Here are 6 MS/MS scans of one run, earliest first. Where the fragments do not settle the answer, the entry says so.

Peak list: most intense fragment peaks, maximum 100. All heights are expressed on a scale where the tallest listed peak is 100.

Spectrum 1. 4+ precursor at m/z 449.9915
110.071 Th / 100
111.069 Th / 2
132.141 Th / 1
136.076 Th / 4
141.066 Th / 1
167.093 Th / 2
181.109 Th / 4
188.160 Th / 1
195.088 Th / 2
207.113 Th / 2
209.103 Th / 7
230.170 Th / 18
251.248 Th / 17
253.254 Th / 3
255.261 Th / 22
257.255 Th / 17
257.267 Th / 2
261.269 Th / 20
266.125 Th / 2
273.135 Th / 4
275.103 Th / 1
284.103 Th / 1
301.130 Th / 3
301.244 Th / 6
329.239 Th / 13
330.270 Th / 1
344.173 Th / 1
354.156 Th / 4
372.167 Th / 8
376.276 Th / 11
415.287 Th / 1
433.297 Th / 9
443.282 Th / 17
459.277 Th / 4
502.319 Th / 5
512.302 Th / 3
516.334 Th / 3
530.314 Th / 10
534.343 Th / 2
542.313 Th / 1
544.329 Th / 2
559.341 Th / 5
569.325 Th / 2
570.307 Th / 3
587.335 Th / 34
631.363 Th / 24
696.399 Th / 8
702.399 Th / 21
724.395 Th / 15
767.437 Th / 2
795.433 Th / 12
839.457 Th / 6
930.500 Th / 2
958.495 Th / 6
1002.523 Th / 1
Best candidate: (+229.16)-VNSGHAYHAD(-18.01)TGK(+229.16), probability 55%; or (+229.16)-VNSGHAYHADT(-18.01)GK(+229.16), probability 30%
Fragment matches (first sequence): 110.071 immonium H; 587.335 b_4; 631.363 y_4; 702.399 y_5; 230.170 tag ion; 443.282 b_2; 724.395 b_5; 329.239 b_1; 795.433 b_6; 376.276 y_1; 530.314 b_3; 433.297 y_2; 372.167 int. HAY; 696.399 a_5; 209.103 int. HA; 839.457 y_6; 301.244 a_1; 958.495 b_7; 502.319 a_3; 559.341 a_4; 136.076 immonium Y; 273.135 int. YH-CO; 181.109 int. HA-CO; 301.130 int. YH; 570.307 b_4-NH3; 516.334 y_3-H2O; 512.302 b_3-H2O; 569.325 b_4-H2O; 767.437 a_6; 195.088 int. GH; 266.125 int. GHA; 167.093 int. GH-CO; 534.343 y_3; 930.500 a_7; 1002.523 y_7; 415.287 a_2

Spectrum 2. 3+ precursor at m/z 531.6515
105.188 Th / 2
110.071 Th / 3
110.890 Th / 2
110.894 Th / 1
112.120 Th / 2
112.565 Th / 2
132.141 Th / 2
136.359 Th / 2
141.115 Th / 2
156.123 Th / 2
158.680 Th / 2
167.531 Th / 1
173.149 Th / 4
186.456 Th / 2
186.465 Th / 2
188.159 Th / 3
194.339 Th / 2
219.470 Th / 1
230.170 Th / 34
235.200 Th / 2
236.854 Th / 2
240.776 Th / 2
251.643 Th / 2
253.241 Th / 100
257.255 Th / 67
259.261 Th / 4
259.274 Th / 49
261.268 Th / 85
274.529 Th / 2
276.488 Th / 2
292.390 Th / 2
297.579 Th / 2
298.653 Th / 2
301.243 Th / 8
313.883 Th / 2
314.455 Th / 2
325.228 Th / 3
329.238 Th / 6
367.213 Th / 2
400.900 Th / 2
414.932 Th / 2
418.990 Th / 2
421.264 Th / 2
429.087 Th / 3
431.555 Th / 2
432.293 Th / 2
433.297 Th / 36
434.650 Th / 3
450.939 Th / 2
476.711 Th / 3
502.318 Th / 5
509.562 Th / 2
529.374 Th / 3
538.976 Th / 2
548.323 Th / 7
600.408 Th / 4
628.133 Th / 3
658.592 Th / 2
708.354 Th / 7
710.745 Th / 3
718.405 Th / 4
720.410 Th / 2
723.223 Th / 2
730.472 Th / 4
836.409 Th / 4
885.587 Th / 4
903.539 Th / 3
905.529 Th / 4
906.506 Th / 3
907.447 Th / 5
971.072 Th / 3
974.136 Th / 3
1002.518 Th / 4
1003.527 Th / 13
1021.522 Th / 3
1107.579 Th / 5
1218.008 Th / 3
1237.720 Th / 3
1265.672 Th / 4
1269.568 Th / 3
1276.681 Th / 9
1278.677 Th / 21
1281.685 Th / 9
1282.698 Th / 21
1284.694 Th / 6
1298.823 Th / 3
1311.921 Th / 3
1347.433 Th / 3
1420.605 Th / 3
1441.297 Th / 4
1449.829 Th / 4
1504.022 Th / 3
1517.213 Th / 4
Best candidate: (+229.16)-VK(+229.16)AQC(+57.02)N(+0.98)GK(+229.16), probability 90%
Fragment matches: 433.297 y_2; 230.170 tag ion; 301.243 a_1; 548.323 y_3; 708.354 y_4; 329.238 b_1; 907.447 y_6; 836.409 y_5; 885.587 b_4

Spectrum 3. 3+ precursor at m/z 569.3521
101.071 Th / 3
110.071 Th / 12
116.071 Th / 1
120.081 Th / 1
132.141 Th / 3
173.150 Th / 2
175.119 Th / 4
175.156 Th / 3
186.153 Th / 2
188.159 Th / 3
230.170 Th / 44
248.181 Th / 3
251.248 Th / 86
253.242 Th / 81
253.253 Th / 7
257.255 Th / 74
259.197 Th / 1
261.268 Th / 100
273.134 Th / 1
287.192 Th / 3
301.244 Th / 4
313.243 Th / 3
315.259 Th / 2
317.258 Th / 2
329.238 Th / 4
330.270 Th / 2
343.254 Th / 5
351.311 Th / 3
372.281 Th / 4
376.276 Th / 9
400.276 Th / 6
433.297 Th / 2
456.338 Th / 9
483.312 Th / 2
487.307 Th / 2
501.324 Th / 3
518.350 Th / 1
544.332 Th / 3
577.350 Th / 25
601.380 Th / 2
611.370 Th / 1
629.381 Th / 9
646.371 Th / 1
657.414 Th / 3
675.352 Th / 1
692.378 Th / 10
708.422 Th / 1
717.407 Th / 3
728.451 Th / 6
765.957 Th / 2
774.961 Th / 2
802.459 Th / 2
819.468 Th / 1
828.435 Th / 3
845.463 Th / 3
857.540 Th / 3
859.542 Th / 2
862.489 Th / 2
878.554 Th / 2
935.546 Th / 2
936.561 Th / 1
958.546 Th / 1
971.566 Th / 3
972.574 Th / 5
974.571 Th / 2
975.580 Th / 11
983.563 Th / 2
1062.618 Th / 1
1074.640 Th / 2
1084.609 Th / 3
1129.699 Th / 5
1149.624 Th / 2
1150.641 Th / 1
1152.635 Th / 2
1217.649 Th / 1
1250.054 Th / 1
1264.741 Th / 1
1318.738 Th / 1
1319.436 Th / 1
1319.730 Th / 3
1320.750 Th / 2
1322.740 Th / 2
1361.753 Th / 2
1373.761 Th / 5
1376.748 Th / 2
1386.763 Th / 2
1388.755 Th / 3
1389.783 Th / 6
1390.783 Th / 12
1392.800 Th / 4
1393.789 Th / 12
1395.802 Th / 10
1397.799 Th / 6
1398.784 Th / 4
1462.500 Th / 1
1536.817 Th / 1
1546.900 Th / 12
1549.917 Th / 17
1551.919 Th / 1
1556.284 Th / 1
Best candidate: (+229.16)-GISGLK(+229.16)N(+0.98)GSGK(+229.16), probability 90%
Fragment matches: 230.170 tag ion; 577.350 y_4; 692.378 y_5; 376.276 y_1; 400.276 b_2; 1129.699 b_7; 372.281 a_2; 657.414 b_5; 544.332 b_4; 287.192 b_1; 433.297 y_2; 487.307 b_3; 259.197 a_1; 675.352 y_5-NH3

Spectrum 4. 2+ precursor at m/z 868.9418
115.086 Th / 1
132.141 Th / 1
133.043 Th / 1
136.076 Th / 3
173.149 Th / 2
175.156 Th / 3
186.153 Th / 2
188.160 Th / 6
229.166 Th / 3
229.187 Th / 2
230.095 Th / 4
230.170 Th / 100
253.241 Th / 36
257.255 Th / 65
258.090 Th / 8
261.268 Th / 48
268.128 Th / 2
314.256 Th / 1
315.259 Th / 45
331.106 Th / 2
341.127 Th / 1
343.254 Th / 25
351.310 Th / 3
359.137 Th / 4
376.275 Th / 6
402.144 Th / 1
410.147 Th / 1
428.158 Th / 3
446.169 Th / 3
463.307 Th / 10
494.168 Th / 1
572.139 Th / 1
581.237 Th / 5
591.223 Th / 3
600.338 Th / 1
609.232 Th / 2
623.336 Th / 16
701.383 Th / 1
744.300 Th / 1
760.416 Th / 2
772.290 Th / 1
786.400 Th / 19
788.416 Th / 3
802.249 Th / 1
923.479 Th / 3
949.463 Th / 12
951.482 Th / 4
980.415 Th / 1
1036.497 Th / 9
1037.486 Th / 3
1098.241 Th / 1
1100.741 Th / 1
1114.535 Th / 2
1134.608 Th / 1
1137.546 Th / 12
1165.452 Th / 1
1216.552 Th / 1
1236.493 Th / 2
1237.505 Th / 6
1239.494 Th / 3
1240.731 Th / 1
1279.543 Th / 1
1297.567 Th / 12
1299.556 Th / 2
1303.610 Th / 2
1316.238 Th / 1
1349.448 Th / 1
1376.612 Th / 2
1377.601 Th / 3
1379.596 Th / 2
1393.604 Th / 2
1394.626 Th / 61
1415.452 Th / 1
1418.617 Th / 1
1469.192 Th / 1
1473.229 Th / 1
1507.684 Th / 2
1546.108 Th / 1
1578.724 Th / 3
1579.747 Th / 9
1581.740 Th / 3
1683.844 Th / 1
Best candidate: (+229.16)-IPC(+57.02)TSYYC(+57.02)SK(+229.16), probability 99%
Fragment matches: 230.170 tag ion; 1394.626 y_9; 315.259 a_1; 343.254 b_1; 786.400 y_4; 623.336 y_3; 1297.567 y_8; 949.463 y_5; 1137.546 y_7; 463.307 y_2; 1036.497 y_6; 376.275 y_1; 359.137 int. PC(+57.02)T; 951.482 b_6; 923.479 a_6; 788.416 b_5; 446.169 int. PC(+57.02)TS; 1377.601 y_9-NH3; 136.076 immonium Y; 1114.535 b_7; 609.232 int. PC(+57.02)TSY; 1376.612 y_9-H2O; 701.383 b_4; 341.127 int. PC(+57.02)T-H2O; 133.043 immonium C(cam); 600.338 b_3

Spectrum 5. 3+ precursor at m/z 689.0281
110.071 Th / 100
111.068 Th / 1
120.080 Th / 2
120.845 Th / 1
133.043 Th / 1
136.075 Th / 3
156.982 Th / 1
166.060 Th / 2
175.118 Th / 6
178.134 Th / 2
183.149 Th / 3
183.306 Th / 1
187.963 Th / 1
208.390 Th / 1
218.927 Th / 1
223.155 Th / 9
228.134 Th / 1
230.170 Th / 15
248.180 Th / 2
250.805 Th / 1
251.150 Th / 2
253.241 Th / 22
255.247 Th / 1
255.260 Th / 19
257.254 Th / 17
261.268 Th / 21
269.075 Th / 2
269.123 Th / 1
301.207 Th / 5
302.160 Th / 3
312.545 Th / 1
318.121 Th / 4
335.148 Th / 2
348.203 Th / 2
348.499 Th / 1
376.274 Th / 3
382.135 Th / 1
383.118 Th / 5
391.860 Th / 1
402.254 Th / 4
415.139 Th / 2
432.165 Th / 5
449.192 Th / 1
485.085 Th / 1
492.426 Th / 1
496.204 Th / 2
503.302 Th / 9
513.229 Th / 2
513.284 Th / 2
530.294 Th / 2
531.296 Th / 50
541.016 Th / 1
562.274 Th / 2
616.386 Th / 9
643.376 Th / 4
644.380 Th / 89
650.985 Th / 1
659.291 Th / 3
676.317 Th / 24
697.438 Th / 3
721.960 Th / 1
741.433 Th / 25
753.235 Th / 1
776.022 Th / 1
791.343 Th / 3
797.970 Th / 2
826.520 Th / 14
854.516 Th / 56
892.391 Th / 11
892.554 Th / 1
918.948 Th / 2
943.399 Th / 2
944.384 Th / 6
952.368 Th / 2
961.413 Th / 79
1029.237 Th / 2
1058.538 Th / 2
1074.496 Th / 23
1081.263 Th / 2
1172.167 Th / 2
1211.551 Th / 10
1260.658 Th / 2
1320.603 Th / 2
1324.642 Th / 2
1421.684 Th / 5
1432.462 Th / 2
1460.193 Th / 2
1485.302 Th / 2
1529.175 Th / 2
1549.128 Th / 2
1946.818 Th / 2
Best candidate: (+229.16)-ATEIPLHIS(-18.01)TDNLNC(+57.02)R, probability 90%
Fragment matches: 110.071 immonium H; 644.380 b_4; 961.413 y_8; 854.516 b_6; 531.296 b_3; 741.433 b_5; 676.317 y_5; 1074.496 y_9; 230.170 tag ion; 826.520 a_6; 892.391 y_7; 1211.551 y_10; 616.386 a_4; 503.302 a_3; 223.155 int. LH-CO; 175.118 y_1; 944.384 y_8-NH3; 432.165 y_3-NH3; 1421.684 y_12; 301.207 b_1; 318.121 y_2-NH3; 402.254 b_2; 791.343 y_6; 659.291 y_5-NH3; 251.150 int. LH; 562.274 y_4; 348.203 int. PLH; 943.399 y_8-H2O; 335.148 y_2; 1324.642 y_11; 513.284 b_3-H2O; 449.192 y_3; 228.134 int. NL; 133.043 immonium C(cam)

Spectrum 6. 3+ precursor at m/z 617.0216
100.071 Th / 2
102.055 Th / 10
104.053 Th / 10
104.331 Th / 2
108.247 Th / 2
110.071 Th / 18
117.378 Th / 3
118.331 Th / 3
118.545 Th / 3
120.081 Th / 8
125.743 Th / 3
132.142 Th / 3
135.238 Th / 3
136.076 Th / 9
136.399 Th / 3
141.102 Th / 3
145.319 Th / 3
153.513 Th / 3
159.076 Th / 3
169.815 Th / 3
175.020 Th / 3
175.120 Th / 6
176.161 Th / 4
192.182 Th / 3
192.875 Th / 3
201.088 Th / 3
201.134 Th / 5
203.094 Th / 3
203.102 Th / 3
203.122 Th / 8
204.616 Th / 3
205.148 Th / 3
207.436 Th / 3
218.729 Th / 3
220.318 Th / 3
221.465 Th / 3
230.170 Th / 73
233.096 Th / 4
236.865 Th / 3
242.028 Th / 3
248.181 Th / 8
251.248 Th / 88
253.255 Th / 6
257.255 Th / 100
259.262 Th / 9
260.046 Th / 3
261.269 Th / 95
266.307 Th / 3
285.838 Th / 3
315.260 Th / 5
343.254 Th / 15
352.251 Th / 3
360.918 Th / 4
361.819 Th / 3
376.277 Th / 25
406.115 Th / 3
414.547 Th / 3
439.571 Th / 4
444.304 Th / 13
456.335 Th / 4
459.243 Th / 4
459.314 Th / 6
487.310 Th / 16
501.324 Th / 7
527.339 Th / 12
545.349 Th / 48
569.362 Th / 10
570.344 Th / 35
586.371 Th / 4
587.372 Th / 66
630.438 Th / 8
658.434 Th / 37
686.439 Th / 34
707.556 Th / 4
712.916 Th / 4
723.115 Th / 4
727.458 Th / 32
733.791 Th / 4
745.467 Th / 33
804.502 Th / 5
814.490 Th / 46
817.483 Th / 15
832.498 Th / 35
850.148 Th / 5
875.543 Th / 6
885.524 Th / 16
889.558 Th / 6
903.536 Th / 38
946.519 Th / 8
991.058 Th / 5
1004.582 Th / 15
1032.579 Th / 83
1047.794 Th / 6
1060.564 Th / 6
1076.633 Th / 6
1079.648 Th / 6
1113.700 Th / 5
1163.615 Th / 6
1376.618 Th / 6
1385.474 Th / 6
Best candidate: (+229.16)-ITTLSSAEMVQT(-18.01)K(+229.16), probability 90%
Fragment matches: 1032.579 b_8; 230.170 tag ion; 587.372 y_3; 545.349 b_3; 814.490 b_6-H2O; 903.536 b_7; 658.434 b_4; 570.344 y_3-NH3; 832.498 b_6; 686.439 y_4; 745.467 b_5; 727.458 b_5-H2O; 376.277 y_1; 885.524 b_7-H2O; 1004.582 a_8; 817.483 y_5; 343.254 b_1; 444.304 b_2; 527.339 b_3-H2O; 104.053 immonium M; 102.055 immonium E; 569.362 y_3-H2O; 946.519 y_6; 630.438 a_4; 875.543 a_7; 459.314 y_2; 1163.615 b_9; 315.260 a_1; 804.502 a_6; 159.076 int. SA; 201.088 int. AE; 203.102 int. TT

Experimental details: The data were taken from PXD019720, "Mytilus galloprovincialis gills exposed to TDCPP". Sample organism: Mytilus galloprovincialis. The enzyme used for digestion was trypsin. Acquisition instrument: LTQ Orbitrap Elite.